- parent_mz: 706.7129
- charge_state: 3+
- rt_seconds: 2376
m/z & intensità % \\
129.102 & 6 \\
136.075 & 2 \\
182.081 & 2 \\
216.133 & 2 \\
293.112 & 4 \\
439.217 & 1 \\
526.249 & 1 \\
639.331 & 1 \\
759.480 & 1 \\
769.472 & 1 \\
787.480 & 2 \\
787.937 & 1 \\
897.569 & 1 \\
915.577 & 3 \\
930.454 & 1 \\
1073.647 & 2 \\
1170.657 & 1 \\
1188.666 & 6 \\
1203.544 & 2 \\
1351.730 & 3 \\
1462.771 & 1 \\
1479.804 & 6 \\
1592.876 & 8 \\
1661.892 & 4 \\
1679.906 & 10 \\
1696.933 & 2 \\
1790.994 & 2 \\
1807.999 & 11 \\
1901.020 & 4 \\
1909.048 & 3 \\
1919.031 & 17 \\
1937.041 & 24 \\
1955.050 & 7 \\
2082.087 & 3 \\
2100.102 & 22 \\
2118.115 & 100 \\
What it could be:
* EKLRFIKGTDYQLSKEY [secure, 99%]
Modified residues: none
Elemental formula: C97H152N24O29
Bonds covered: 10 of 16
Order taken from the database: E1-I6, G8-T9
Ions assigned:
* 182.081 = y1
* 439.217 = y3
* 526.249 = y4
* 639.331 = y5
* 930.454 = y7
* 1203.544 = y10
* 787.480 = b6
* 915.577 = b7
* 1073.647 = b9
* 1188.666 = b10
* 1351.730 = b11
* 1592.876 = b13
* 1679.906 = b14
* 1807.999 = b15
* 1937.041 = b16
* 293.112 = y2-H2O
* 769.472 = b6-H2O
* 897.569 = b7-H2O
* 1170.657 = b10-H2O
* 1462.771 = b12-NH3
* 787.937 = b13-H2O²⁺
* 1661.892 = b14-H2O
* 1919.031 = b16-H2O
* 759.480 = a6
* 1909.048 = a16
* 2118.115 = parent
* 216.133 = int. SK
* 136.075 = immonium Y

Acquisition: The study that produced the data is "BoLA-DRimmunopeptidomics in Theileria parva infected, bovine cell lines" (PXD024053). The origin of the sample is Bos taurus. No protease was used to prepare these peptides.